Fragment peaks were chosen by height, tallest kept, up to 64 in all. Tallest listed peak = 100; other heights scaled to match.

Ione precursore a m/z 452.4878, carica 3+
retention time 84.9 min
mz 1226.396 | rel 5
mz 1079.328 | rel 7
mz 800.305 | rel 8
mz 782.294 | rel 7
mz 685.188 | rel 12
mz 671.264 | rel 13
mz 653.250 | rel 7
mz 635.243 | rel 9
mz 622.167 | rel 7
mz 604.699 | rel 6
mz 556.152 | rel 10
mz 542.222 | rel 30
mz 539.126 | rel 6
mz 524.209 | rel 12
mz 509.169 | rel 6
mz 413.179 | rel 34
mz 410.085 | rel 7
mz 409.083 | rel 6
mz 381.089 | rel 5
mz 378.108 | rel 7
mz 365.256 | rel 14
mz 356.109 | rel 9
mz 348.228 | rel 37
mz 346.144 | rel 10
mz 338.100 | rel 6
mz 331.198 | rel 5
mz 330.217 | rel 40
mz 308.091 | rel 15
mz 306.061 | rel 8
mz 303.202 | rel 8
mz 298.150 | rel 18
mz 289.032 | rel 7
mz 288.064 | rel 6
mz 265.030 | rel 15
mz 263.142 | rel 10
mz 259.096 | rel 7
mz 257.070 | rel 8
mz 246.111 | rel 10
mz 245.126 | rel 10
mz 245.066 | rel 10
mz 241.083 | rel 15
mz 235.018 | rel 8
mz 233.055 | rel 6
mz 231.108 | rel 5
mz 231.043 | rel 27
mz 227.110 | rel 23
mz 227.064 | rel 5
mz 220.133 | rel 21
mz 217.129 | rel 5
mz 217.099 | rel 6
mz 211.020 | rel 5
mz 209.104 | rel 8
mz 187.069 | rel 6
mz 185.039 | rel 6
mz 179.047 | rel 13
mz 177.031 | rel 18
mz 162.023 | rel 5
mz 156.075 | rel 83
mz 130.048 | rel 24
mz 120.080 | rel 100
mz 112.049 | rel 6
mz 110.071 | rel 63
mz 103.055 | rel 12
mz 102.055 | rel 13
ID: FC(+305.07)EEEDAAH (0.90)
PTMs: glutathionylation on C2 | Observed mass: 1354.442 Da | Residues the ladder does not order: none
Peak labels: y1 (156.075) | y2 (227.110) | y3 (298.150) | y4 (413.179) | y5 (542.222) | y6 (671.264) | y7 (800.305) | y8(2+) (604.699) | b2 (556.152) | b3 (685.188) | y2-18 (209.104) | y5-18 (524.209) | y6-18 (653.250) | y7-18 (782.294) | int DA (187.069) | imm E (102.055) | imm H (110.071) | imm F (120.080)

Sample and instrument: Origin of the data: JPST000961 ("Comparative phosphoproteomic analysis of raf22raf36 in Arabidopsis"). The specimen is from Arabidopsis thaliana. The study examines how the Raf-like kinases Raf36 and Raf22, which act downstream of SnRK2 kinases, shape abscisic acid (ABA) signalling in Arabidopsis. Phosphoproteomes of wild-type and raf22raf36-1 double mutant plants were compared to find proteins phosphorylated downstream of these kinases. The peptides result from digestion with trypsin. The instrument was TripleTOF 5600.